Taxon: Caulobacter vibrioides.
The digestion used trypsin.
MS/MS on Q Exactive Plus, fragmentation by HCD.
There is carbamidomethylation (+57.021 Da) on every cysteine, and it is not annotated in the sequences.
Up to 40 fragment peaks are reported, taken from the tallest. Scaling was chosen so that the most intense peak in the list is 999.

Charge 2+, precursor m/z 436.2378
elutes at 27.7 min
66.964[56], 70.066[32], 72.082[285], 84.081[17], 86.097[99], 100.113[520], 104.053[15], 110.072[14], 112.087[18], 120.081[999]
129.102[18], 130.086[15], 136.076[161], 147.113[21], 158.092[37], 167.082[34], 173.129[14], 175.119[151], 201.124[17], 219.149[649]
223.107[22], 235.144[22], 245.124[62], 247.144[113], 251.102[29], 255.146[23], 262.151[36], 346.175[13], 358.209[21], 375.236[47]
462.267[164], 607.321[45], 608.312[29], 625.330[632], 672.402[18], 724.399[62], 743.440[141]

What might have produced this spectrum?
FVYSISR [almost certain]

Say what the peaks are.
V immonium 72.082 | L/I immonium 86.097 | R-NH3 immonium 112.087 | F immonium 120.081 | Y immonium 136.076 | y1-NH3 158.092 | int SI-CO 173.129 | y1 175.119 | int SI 201.124 | a2 219.149 | int YS-CO 223.107 | y2-NH3 245.124 | b2 247.144 | int YS 251.102 | y2 262.151 | y3-NH3 358.209 | y3 375.236 | y4 462.267 | y5-H2O 607.321 | y5 625.330 | y6 724.399

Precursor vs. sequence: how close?
The deviation from the calculated m/z of 436.2373 is +1.3 ppm.

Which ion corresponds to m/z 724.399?
Peak m/z 724.399 -> y6: the last 6 residues (VYSISR), charge 1+.